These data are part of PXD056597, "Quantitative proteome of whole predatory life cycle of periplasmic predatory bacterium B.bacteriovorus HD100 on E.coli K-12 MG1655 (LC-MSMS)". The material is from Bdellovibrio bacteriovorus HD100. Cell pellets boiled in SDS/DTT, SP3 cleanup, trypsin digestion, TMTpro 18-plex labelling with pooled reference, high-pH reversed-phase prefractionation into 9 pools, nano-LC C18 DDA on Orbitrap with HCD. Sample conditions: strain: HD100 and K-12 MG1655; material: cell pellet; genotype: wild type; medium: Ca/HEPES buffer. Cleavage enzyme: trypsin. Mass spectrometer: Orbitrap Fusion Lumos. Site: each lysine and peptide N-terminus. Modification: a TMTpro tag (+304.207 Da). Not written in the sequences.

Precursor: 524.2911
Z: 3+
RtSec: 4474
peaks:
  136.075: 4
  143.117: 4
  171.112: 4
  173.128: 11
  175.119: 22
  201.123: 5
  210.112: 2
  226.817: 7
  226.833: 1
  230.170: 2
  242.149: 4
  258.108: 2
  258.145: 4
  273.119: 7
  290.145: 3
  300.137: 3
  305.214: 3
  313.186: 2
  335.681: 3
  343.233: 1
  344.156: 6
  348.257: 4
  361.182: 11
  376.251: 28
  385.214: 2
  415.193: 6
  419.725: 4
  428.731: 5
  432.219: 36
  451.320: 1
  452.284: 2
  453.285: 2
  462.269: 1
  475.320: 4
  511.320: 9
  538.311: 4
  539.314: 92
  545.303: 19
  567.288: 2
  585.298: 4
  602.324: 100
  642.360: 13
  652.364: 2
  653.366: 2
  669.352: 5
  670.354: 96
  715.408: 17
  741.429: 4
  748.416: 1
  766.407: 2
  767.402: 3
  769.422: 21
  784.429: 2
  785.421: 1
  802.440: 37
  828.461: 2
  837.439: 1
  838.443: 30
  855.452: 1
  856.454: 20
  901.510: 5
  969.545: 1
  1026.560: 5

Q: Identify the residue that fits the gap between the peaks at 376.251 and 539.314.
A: Difference 163.063, in line with tyrosine (Y) (residue mass 163.063).

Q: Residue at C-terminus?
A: Arginine, i.e. R.

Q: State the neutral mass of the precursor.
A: By the relation M = (m/z − 1.00728) × 3, M is 1569.851 Da.

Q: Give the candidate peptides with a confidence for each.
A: AYMVSLGIAADR
P(correct): 99%

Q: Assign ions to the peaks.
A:
  175.12 y1
  290.15 y2
  361.18 y3
  432.22 y4
  545.30 y5
  602.32 y6
  715.41 y7
  802.44 y8
  901.51 y9
  376.25 b1
  539.31 b2
  670.35 b3
  769.42 b4
  856.45 b5
  969.55 b6
  1026.56 b7
  273.12 y2-NH3
  344.16 y3-NH3
  415.19 y4-NH3
  585.30 y6-NH3
  784.43 y8-H2O
  785.42 y8-NH3
  838.44 b5-H2O
  348.26 a1
  511.32 a2
  642.36 a3
  741.43 a4
  828.46 a5
  143.12 LG-CO internal
  171.11 LG internal
  173.13 SL-CO internal
  201.12 SL internal
  242.15 GIA internal
  258.11 AAD internal
  258.15 SLG internal
  313.19 GIAA internal
  136.08 immonium Y
  305.21 intact tag

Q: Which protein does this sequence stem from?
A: Peptidoglycan-associated lipoprotein (pal, Q6MQ51), residues 124 to 135.